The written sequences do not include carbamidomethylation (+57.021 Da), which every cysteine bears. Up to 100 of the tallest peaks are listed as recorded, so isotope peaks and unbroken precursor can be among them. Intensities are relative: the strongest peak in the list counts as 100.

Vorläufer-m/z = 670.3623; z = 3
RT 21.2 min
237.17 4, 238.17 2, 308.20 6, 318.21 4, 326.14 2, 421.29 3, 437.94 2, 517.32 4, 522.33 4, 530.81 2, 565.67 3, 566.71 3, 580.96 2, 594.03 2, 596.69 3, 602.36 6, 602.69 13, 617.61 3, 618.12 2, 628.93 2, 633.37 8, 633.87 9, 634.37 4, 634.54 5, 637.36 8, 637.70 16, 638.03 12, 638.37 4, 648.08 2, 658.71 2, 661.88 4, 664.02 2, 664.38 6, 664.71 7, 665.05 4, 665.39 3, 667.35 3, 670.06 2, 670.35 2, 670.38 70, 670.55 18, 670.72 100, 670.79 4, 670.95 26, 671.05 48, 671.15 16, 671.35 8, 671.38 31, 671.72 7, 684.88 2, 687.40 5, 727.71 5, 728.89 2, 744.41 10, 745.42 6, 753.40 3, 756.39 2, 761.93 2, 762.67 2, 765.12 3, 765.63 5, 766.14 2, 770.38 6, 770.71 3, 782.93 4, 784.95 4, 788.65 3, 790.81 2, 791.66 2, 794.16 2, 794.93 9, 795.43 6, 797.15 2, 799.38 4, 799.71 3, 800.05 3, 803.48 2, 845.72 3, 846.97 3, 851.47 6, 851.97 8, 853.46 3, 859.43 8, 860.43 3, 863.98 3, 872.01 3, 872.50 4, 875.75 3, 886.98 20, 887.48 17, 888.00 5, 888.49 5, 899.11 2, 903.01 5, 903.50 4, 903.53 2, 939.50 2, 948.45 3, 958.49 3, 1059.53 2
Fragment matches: 318.21 [y2], 687.40 [y6], 744.41 [y7], 859.43 [y8], 958.49 [y9], 1059.53 [y10], 794.93 [y15(2+)], 851.47 [y16(2+)], 886.98 [y17(2+)], 637.70 [y18(3+)], 237.17 [b2], 308.20 [b3], 421.29 [b4], 522.33 [b5], 633.37 [b12(2+)], 661.88 [b13(2+)], 903.01 [b18(2+)], 664.71 [parent-H2O(3+)], 745.42 [y7 isotope], 860.43 [y8 isotope]
Proposed sequence: VHAITATQKTVDGPSGKLW
Confidence: very strong
Modified residues: none
Molecular formula: C90H145N25O27
Calculated monoisotopic mass: 2008.0742 Da
Backbone bonds with an ion: 12 of 18
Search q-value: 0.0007
Protein match: Glyceraldehyde-3-phosphate dehydrogenase (GAPDH, P04406)
Position in protein: 178-196
Organism: Homo sapiens
Neutral mass: 2008.065 Da

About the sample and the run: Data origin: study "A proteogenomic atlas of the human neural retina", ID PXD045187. Origin (species): Homo sapiens. Cleavage enzyme: chymotrypsin. Acquisition instrument: timsTOF Pro 2. Fragment tolerance: 0.5 m/z.